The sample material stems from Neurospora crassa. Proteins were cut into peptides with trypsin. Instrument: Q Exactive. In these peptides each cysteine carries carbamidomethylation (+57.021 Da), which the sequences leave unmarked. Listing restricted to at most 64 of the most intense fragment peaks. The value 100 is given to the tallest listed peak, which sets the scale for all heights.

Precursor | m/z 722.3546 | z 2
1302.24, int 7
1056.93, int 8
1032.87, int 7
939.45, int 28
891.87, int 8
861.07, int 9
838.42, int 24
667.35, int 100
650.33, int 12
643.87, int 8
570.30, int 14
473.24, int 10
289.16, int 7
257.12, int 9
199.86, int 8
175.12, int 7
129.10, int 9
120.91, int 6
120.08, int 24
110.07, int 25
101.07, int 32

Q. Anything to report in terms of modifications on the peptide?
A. No, there is none to report.

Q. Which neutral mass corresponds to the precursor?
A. Applying (m/z − 1.00728) × 2 yields 1442.695 Da.

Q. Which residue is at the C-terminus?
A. It is arginine (R).

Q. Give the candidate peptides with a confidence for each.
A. FTQQTGNPPPSNR, confident

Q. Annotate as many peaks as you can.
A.
y6	667.35
immonium Q	101.07
immonium F	120.08
y8	838.42
y5	570.30
y6-NH3	650.33
y4	473.24
int QQ	257.12
y2	289.16
y1	175.12

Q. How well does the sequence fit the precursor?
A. Theoretical m/z 722.3524; mass error +3.1 ppm.

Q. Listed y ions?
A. y1, y2, y4, y5, y6 and y8.

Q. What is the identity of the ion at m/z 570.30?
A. At m/z 570.30 the ion is y5, which denotes the last 5 residues (PPSNR), charge 1+.

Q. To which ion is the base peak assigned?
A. The signal at m/z 667.35 is annotated y6: the last 6 residues (PPPSNR), charge 1+.